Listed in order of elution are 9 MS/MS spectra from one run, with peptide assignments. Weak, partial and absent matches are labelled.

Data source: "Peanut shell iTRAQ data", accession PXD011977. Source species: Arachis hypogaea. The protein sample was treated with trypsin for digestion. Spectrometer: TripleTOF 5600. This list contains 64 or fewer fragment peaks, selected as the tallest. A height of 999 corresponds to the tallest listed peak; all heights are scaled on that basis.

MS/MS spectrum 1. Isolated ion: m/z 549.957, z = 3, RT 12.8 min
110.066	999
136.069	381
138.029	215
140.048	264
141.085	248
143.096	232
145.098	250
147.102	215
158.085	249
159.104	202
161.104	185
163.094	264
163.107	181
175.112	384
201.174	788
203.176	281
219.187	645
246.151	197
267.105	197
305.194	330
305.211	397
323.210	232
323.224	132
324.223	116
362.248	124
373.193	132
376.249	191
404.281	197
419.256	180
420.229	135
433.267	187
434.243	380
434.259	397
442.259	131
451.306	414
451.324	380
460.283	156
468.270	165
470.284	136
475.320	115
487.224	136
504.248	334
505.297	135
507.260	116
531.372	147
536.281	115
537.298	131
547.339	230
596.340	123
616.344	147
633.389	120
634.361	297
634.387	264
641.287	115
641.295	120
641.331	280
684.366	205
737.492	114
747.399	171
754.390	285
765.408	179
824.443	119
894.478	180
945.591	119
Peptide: [+304.2054]-ELSMQIHEEAR via the M+1 peak (60%) or [+304.2054]-ELSMQ[+0.9840]IHEEAR (10%)
Identified fragments (first sequence): 305.211 is intact tag, 434.259 is b1, 487.224 is y4-NH3, 504.248 is y4, 547.339 is b2, 634.361 is b3, 641.295 is y5, 747.399 is b4-H2O, 754.390 is y6, 765.408 is b4

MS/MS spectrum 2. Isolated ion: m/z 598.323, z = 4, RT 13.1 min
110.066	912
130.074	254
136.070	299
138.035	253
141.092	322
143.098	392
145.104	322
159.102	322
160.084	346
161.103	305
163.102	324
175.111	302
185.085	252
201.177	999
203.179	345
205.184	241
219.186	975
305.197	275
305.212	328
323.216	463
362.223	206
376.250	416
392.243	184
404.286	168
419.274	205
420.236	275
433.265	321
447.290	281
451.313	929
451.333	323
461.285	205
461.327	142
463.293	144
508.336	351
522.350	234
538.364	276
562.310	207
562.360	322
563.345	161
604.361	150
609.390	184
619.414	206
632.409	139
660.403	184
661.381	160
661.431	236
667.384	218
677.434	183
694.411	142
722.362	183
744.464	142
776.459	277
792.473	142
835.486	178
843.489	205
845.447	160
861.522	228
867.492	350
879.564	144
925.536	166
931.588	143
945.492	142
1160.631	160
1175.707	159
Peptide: [+304.2054]-SVAVDIGSTSN[+0.9840]ETQSTGK[+304.2054] (40%) or [+304.2054]-SVAVDIGSTSNETQSTGK[+304.2054] via the M+1 peak (40%) or [+304.2054]-SVAVDIGSTSNETQ[+0.9840]STGK[+304.2054] (5%)
Identified fragments (first sequence): 305.197 is y3 2+, 305.212 is intact tag, 392.243 is b1, 451.313 is y1, 508.336 is y2, 562.360 is b3, 609.390 is y3, 661.431 is b4, 776.459 is b5, 925.536 is y6

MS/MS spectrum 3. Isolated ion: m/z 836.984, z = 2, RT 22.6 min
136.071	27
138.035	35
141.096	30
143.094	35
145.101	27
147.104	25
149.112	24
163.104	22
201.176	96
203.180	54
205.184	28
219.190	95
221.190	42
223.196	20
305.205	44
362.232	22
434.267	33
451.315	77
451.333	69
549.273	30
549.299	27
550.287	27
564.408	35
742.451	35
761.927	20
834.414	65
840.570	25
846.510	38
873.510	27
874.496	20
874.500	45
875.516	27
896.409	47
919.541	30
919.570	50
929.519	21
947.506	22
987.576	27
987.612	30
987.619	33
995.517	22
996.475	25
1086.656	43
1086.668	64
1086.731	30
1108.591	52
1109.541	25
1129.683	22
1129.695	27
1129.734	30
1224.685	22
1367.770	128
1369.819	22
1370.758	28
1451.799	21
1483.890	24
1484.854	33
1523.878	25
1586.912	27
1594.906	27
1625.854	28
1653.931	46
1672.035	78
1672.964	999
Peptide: [+304.2054]-EDSMEVILK[+304.2054] via the M+1 peak (35%)
Identified fragments: 451.315 is y1, 549.273 is b2, 564.408 is y2, 896.409 is b5

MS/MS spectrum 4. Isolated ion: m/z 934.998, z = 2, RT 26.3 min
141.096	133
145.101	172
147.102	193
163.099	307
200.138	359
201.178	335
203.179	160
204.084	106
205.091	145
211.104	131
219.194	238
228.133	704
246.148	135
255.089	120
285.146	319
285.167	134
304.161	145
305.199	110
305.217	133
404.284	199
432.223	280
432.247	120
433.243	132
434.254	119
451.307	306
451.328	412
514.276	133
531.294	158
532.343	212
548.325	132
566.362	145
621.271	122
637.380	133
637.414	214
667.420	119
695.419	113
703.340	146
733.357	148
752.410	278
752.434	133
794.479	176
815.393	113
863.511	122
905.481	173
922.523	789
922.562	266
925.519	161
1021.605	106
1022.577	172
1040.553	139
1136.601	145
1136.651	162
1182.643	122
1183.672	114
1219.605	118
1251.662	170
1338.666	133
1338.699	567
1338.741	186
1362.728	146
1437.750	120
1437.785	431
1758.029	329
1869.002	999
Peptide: NIGFVSDDVGLDADK[+304.2054] (99%)
Mods: an iTRAQ 8-plex tag on K15
Bond coverage: 7 of 14
Identified fragments: 200.138 is a2, 211.104 is b2-NH3, 228.133 is b2, 432.223 is b4, 514.276 is b5-NH3, 531.294 is b5, 548.325 is y2-H2O, 637.380 is y3, 733.357 is b7, 752.410 is y4, 905.481 is y6-NH3, 922.523 is y6, 1136.601 is y8, 1338.666 is y10, 1437.750 is y11

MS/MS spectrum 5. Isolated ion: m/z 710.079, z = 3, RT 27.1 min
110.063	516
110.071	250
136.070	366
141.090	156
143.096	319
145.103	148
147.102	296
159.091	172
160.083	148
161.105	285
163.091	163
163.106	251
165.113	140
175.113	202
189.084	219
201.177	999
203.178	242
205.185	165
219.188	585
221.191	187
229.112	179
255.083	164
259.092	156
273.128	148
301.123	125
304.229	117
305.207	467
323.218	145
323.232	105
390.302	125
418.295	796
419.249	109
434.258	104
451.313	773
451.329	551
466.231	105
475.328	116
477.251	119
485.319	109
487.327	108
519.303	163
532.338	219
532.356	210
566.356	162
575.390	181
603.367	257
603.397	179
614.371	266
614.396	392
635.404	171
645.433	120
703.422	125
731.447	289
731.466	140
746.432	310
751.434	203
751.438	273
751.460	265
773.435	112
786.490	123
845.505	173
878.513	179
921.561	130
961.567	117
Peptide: [+304.2054]-IGGAQFTLN[+0.9840]GIHYK[+304.2054] (75%) or [+304.2054]-IGGAQFTLNGIHYK[+304.2054] via the M+1 peak (15%)
Identified fragments (first sequence): 110.071 is imm(H), 390.302 is a1, 418.295 is b1, 451.313 is y1, 532.338 is b3, 603.367 is b4, 614.371 is y2, 731.447 is b5, 751.438 is y3, 878.513 is b6, 921.561 is y5

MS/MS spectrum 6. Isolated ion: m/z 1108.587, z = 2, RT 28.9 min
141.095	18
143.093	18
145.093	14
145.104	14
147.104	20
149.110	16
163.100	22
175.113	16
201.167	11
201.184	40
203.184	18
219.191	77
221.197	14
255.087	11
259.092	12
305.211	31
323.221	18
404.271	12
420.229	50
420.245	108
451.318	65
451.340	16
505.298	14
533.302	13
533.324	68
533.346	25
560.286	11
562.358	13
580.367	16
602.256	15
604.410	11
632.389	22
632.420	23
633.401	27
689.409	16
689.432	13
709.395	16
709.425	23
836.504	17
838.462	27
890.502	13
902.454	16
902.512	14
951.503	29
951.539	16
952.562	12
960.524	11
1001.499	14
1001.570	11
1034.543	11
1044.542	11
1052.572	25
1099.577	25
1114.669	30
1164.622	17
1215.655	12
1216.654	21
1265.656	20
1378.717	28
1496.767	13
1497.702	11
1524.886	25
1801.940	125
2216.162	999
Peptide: [+304.2054]-DIVGFN[+0.9840]TYYEEEK[+304.2054] (85%) or [+304.2054]-DIVGFNTYYEEEK[+304.2054] via the M+1 peak (5%)
Mods: an iTRAQ 8-plex tag on the N-terminus, deamidation on N6 and an iTRAQ 8-plex tag on K13
Bond coverage: 11 of 12
Identified fragments (first sequence): 305.211 is intact tag, 420.245 is b1, 451.318 is y1, 533.324 is b2, 562.358 is y2-H2O, 580.367 is y2, 632.389 is b3, 689.409 is b4, 709.395 is y3, 838.462 is y4, 951.503 is b6, 1001.499 is y5, 1034.543 is b7-H2O, 1052.572 is b7, 1099.577 is precursor-H2O 2+

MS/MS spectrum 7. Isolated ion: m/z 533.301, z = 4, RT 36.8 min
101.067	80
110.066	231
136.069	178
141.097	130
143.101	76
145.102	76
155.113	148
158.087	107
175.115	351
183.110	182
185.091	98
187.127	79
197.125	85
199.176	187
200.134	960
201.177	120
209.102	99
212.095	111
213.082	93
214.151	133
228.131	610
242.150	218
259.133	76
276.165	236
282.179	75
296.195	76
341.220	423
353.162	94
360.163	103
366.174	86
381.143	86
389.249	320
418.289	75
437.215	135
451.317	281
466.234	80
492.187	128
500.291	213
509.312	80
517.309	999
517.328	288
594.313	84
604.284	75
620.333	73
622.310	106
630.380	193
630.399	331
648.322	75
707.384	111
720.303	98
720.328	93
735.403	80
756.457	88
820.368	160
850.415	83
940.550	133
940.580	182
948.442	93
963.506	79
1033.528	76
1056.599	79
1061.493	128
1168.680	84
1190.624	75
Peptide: NLILQGDAHIDPNVLQLTR (90%)
Mods: none
Bond coverage: 8 of 18
Identified fragments: 228.131 is b2, 276.165 is y2, 341.220 is b3, 366.174 is int. HID, 389.249 is y3, 437.215 is int. DAHI, 500.291 is y4-NH3, 517.309 is y4, 630.399 is y5, 940.550 is y8, 1168.680 is y10, 1190.624 is b11

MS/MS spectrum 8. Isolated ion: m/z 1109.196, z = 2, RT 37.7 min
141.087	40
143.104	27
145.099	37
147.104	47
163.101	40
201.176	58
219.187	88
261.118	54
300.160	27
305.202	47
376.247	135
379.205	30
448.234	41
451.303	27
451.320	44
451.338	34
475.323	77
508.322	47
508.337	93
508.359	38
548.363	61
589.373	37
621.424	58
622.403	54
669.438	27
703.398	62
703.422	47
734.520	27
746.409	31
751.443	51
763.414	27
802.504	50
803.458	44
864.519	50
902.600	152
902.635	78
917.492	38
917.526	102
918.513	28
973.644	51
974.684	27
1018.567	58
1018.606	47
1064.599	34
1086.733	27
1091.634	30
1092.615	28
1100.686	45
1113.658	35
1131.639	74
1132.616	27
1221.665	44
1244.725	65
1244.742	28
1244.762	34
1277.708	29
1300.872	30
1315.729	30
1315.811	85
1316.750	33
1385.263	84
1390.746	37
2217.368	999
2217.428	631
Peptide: [+304.2054]-AVNN[+0.9840]VNTIIAPALIGK[+304.2054] (50%) or [+304.2054]-AVNNVN[+0.9840]TIIAPALIGK[+304.2054] (15%) or [+304.2054]-AVN[+0.9840]NVNTIIAPALIGK[+304.2054] (5%)
Identified fragments (first sequence): 376.247 is b1, 451.320 is y1, 475.323 is b2, 508.337 is y2, 589.373 is b3, 621.424 is y3, 734.520 is y4, 803.458 is b5, 902.600 is y6, 917.492 is b6, 973.644 is y7, 1018.567 is b7, 1086.733 is y8, 1100.686 is precursor-NH3 2+, 1131.639 is b8, 1244.725 is b9, 1300.872 is y10, 1315.729 is b10, 2217.368 is precursor

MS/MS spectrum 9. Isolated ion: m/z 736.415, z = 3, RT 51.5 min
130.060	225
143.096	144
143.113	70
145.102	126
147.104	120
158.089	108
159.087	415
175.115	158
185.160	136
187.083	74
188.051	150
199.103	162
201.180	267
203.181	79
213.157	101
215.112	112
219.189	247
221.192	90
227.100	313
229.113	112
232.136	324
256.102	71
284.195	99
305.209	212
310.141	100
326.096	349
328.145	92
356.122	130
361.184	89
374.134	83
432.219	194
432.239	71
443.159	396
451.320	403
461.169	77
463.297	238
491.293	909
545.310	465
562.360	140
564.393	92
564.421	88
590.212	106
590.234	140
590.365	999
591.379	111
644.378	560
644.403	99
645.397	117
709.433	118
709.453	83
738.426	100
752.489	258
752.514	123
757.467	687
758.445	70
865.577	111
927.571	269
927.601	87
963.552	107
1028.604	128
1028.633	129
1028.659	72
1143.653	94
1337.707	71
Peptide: [+304.2054]-WVFPETN[+0.9840]TGIIVLAEGR (85%) or [+304.2054]-WVFPETNTGIIVLAEGR via the M+1 peak (10%)
Mods: an iTRAQ 8-plex tag on the N-terminus and deamidation on N7
Bond coverage: 11 of 16
Identified fragments (first sequence): 215.112 is y2-NH3, 232.136 is y2, 361.184 is y3, 432.219 is y4, 463.297 is a1, 491.293 is b1, 545.310 is y5, 562.360 is a2, 590.365 is b2, 644.378 is y6, 709.433 is a3, 757.467 is y7, 927.571 is y9, 1028.604 is y10, 1143.653 is y11